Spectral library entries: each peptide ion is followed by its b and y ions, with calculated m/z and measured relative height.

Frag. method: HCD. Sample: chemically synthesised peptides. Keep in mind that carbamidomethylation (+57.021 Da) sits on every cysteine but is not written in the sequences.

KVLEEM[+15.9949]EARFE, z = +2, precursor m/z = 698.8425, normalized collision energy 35
148.0604/15 y(1); 228.1707/43 b(2); 295.1288/14 y(2); 341.2547/32 b(3); 451.2299/19 y(3); 470.2973/8 b(4); 522.2671/70 y(4); 551.7817/11 b(9) 2+; 599.3399/9 b(5); 651.3097/31 y(5);
798.3451/22 y(6); 875.4179/6 b(7); 927.3876/50 y(7); 1056.4303/62 y(8); 1169.5143/100 y(9); 1268.5828/31 y(10)

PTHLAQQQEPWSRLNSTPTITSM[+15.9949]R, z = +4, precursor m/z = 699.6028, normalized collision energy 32
175.1190/6 y(1); 199.1077/13 b(2); 225.1290/1 b(4) 2+; 255.6207/1 y(4) 2+; 260.6476/3 b(5) 2+; 312.1627/1 y(5) 2+; 324.6768/10 b(6) 2+; 336.1666/20 b(3); 388.7061/26 b(7) 2+; 409.1864/11 y(3);
411.2129/56 y(7) 2+; 449.2507/26 b(4); 452.7354/28 b(8) 2+; 461.7368/3 y(8) 2+; 510.2341/38 y(4); 517.2567/28 b(9) 2+; 520.2878/27 b(5); 558.2900/2 b(14) 3+; 562.2742/2 y(10) 2+; 565.7831/2 b(10) 2+;
588.3017/7 y(15) 3+; 623.3181/29 y(5); 625.3150/4 b(16) 3+; 648.3464/32 b(6); 691.3484/3 b(18) 3+; 724.3658/23 y(6); 740.3828/8 y(13) 2+; 759.3745/7 y(19) 3+; 776.4050/24 b(7); 780.3893/2 b(13) 2+;
821.4186/54 y(7); 825.4189/2 b(22) 3+; 833.4225/11 y(14) 2+; 836.9313/4 b(14) 2+; 874.4307/4 b(23) 3+; 881.9489/100 y(15) 2+; 893.9528/7 b(15) 2+; 904.4636/13 b(8); 922.4662/2 y(8); 937.4688/11 b(16) 2+;
946.4702/14 y(16) 2+; 987.9927/11 b(17) 2+; 1009.4983/2 y(9); 1010.4995/4 y(17) 2+; 1033.5061/19 b(9)

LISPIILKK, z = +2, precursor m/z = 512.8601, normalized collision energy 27
147.1128/3 y(1); 227.1754/32 b(2); 275.2078/2 y(2); 314.2074/10 b(3); 356.2600/5 y(6) 2+; 388.2918/2 y(3); 399.7760/32 y(7) 2+; 411.2602/3 b(4); 456.3181/4 y(8) 2+; 501.3759/3 y(4);
524.3442/4 b(5); 614.4600/2 y(5); 637.4283/1 b(6); 711.5127/26 y(6); 750.5124/1 b(7); 798.5447/100 y(7); 911.6288/7 y(8)

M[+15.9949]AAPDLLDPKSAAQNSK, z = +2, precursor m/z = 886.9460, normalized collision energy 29
147.1128/2 y(1); 219.0798/46 b(2); 234.1448/4 y(2); 290.1169/38 b(3); 348.1878/5 y(3); 387.1697/1 b(4); 465.7538/2 y(9) 2+; 476.2463/3 y(4); 502.1966/3 b(5); 523.2673/1 y(10) 2+;
547.2834/5 y(5); 579.8093/1 y(11) 2+; 615.2807/6 b(6); 618.3206/4 y(6); 636.3513/7 y(12) 2+; 693.8648/1 y(13) 2+; 705.3526/8 y(7); 728.3647/5 b(7); 742.3912/60 y(14) 2+; 770.3772/1 b(15) 2+;
777.9097/23 y(15) 2+; 813.4283/2 y(16) 2+; 833.4476/2 y(8); 843.3917/14 b(8); 930.5003/100 y(9); 1045.5272/19 y(10); 1158.6113/12 y(11); 1226.6085/1 b(12); 1271.6954/6 y(12); 1297.6456/1 b(13);
1386.7223/3 y(13); 1425.7042/1 b(14); 1483.7751/39 y(14); 1539.7472/1 b(15); 1554.8123/2 y(15)

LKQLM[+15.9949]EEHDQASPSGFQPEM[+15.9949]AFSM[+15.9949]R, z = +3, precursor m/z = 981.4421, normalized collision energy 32
175.1190/13 y(1); 205.0968/6 y(3) 2+; 242.1863/32 b(2); 322.1544/8 y(2); 370.2449/23 b(3); 409.1864/20 y(3); 452.1886/9 y(7) 2+; 500.7150/30 y(8) 2+; 556.2548/16 y(4); 570.7713/11 b(9) 2+;
627.2919/20 y(5); 634.8006/15 b(10) 2+; 670.3192/15 b(11) 2+; 713.8352/26 b(12) 2+; 758.8316/9 y(13) 2+; 774.3273/9 y(6); 802.3476/6 y(14) 2+; 834.3883/9 b(15) 2+; 903.3699/7 y(7); 907.9225/11 b(16) 2+;
971.9518/9 b(17) 2+; 1000.4227/100 y(8); 1025.5084/6 b(8); 1128.4812/10 y(9); 1140.5354/11 b(9); 1156.9810/4 y(20) 2+; 1268.5940/15 b(10); 1332.5712/6 y(11); 1339.6311/12 b(11); 1419.6031/5 y(12);
1426.6631/24 b(12); 1516.6559/7 y(13)

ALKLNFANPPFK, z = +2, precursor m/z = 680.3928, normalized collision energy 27
147.1128/5 y(1); 185.1284/7 b(2); 294.1812/3 y(2); 313.2234/13 b(3); 391.2340/10 y(3); 426.3075/37 b(4); 436.7531/1 b(8) 2+; 485.2794/2 b(9) 2+; 488.2867/88 y(4); 540.3504/9 b(5);
588.3322/100 y(10) 2+; 602.3297/15 y(5); 644.8743/13 y(11) 2+; 673.3668/23 y(6); 687.4188/7 b(6); 758.4559/4 b(7); 820.4352/29 y(7); 872.4988/19 b(8); 934.4781/79 y(8); 969.5516/3 b(9);
1047.5621/83 y(9); 1066.6044/1 b(10); 1175.6571/16 y(10); 1213.6729/3 b(11)

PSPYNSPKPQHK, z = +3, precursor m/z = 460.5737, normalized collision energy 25
147.1128/5 y(1); 185.0921/25 b(2); 284.1717/1 y(2); 468.2565/2 y(8) 2+; 509.2831/4 y(4); 549.7881/3 y(9) 2+; 598.3146/100 y(10) 2+; 617.3042/4 b(11) 2+; 641.8306/33 y(11) 2+; 734.4308/2 y(6)

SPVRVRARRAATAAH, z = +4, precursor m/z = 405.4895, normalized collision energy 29
156.0768/76 y(1); 185.0921/1 b(2); 227.1139/3 y(2); 298.1510/1 y(3); 348.2192/3 b(6) 2+; 349.1906/2 y(7) 2+; 360.2283/4 b(9) 3+; 383.7378/7 b(7) 2+; 393.8988/2 y(11) 3+; 440.2616/2 b(4);
441.2690/6 b(12) 3+; 445.9325/2 y(12) 3+; 464.9480/31 b(13) 3+; 478.9553/5 y(13) 3+; 488.6270/100 b(14) 3+; 511.3062/2 y(14) 3+; 541.2729/1 y(6); 696.9184/4 b(13) 2+

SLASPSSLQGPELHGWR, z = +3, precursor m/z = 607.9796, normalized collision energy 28
175.1190/4 y(1); 201.1234/50 b(2); 272.1605/23 b(3); 278.1429/1 y(4) 2+; 334.6850/1 y(5) 2+; 359.1925/9 b(4); 361.1983/2 y(2); 418.2197/14 y(3); 447.7327/3 y(7) 2+; 476.2434/7 y(8) 2+;
540.2727/5 y(9) 2+; 543.2773/2 b(6); 555.2786/11 y(4); 596.8147/5 y(10) 2+; 640.3307/9 y(11) 2+; 668.3627/5 y(5); 683.8467/14 y(12) 2+; 732.3731/100 y(13) 2+; 775.8892/35 y(14) 2+; 797.4053/1 y(6);
811.4077/43 y(15) 2+; 894.4581/14 y(7); 951.4796/34 y(8); 1079.5381/16 y(9); 1192.6222/3 y(10); 1279.6542/3 y(11); 1366.6863/2 y(12)